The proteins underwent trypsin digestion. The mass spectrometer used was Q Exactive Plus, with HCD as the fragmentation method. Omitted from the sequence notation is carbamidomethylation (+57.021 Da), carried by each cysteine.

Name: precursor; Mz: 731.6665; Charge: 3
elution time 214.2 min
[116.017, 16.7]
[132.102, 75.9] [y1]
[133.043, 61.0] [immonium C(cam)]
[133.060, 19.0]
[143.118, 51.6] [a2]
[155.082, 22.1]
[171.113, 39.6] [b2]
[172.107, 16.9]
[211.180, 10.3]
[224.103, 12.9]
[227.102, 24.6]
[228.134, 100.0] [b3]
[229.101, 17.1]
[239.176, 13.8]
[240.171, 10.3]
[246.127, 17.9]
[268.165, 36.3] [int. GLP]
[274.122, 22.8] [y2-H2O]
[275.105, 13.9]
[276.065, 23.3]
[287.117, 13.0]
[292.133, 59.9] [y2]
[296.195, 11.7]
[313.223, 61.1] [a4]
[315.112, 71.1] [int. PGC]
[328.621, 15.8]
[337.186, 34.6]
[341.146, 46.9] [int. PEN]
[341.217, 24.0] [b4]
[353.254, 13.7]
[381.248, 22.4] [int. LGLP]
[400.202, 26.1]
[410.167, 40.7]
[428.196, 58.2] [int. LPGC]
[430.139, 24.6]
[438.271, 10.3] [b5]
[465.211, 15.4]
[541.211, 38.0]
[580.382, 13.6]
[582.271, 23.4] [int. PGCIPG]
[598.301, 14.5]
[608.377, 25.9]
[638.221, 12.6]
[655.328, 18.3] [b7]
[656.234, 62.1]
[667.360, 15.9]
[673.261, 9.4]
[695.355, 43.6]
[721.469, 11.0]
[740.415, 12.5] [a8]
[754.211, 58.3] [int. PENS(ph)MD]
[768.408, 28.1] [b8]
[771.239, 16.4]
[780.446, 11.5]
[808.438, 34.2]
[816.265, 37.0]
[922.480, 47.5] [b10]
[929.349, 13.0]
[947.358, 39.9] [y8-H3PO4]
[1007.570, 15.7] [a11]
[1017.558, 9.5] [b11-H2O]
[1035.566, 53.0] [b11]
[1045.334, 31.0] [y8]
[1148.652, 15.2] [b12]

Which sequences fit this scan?
GLGLPGCIPGLLPENS(ph)MDCI
Estimated probability: 99%

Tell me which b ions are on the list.
b2, b3, b4, b5, b7, b8, b10, b11 and b12.

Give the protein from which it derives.
Histone chaperone ASF1B (ASF1B, Q9NVP2), residues 183 to 202.

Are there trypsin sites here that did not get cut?
None were missed.

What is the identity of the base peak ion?
The ion b3 accounts for m/z 228.134: the first 3 residues (GLG), charge 1+.